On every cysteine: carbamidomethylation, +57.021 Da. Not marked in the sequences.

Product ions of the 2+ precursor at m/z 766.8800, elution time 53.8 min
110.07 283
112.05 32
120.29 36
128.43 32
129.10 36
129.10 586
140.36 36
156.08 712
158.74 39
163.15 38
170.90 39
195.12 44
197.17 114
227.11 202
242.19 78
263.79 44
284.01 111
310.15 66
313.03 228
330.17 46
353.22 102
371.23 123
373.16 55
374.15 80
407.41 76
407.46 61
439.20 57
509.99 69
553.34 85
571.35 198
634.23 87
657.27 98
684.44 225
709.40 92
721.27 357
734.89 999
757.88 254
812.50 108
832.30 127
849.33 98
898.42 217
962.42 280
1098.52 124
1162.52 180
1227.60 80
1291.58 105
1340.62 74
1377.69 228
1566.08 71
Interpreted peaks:
- y1 +H, 156.08
- y2 +A, 227.11
- y3 +M[Oxidation], 374.15
- y5 +ME, 634.23
- y6 +S, 721.27
- y7 +Q, 849.33
- y8 +L, 962.42
- y10 +SL, 1162.52
- y11 +E, 1291.58
- b2 +KL, 242.19
- b3 +E, 371.23
- b5 +SL, 571.35
- b6 +L, 684.44
- b7 +Q, 812.50
- b12, 1377.69
- y3-CH4SO, 310.15
- y4-CH4SO, 439.20
- y6-CH4SO, 657.27
- y7-NH3, 832.30
- y8-CH4SO, 898.42
- b3-H2O, 353.22
- b5-H2O, 553.34
- precursor-CH4SO²⁺, 734.89
- precursor-H2O²⁺, 757.88
- int. LES, 330.17
- imm. H, 110.07
Sequence: KLESLLQSMEM[Oxidation]AH, 0.80; or KLESLLQSM[Oxidation]EMAH, 0.20
The peaks do not settle the modification site.
From protein: Syntabulin (SYBU, Q9NX95)
Organism: Homo sapiens

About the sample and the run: Organism of origin: Homo sapiens. The data were collected using HCD fragmentation.